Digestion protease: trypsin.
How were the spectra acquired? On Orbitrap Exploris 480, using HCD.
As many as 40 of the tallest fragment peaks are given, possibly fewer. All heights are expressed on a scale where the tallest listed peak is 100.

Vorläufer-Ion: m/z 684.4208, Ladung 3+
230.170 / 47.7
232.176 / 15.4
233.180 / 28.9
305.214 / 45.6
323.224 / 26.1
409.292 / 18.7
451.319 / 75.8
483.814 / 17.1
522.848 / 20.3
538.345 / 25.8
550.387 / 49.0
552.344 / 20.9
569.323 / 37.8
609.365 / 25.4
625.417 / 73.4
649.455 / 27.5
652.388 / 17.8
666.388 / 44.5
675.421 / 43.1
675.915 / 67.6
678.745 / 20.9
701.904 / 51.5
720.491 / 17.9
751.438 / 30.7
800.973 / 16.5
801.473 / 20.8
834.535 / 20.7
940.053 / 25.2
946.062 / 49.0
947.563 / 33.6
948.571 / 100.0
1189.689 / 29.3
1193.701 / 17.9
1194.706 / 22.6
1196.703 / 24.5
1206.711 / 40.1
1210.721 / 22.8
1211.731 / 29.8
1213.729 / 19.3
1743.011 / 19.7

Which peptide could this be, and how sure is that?
(tmtpro)-K(tmtpro)QTHNNAVVK(tmtpro)
Match confidence: 0.99

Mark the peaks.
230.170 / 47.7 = ?
232.176 / 15.4 = ?
233.180 / 28.9 = ?
305.214 / 45.6 = cleaved tag
323.224 / 26.1 = ?
409.292 / 18.7 = ?
451.319 / 75.8 = y(1)
483.814 / 17.1 = b(3) 2+
522.848 / 20.3 = ?
538.345 / 25.8 = ?
550.387 / 49.0 = y(2)
552.344 / 20.9 = b(4) 2+
569.323 / 37.8 = ?
609.365 / 25.4 = b(5) 2+
625.417 / 73.4 = ?
649.455 / 27.5 = y(3)
652.388 / 17.8 = ?
666.388 / 44.5 = b(6) 2+
675.421 / 43.1 = ?
675.915 / 67.6 = ?
678.745 / 20.9 = p-NH3 3+
701.904 / 51.5 = b(7) 2+
720.491 / 17.9 = y(4)
751.438 / 30.7 = b(8) 2+
800.973 / 16.5 = b(9) 2+
801.473 / 20.8 = b(9) 2+ isotope
834.535 / 20.7 = y(5)
940.053 / 25.2 = ?
946.062 / 49.0 = ?
947.563 / 33.6 = ?
948.571 / 100.0 = y(6)
1189.689 / 29.3 = ?
1193.701 / 17.9 = ?
1194.706 / 22.6 = ?
1196.703 / 24.5 = ?
1206.711 / 40.1 = ?
1210.721 / 22.8 = ?
1211.731 / 29.8 = ?
1213.729 / 19.3 = ?
1743.011 / 19.7 = ?

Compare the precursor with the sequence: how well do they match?
-3.1 ppm, based on a calculated m/z of 684.4229.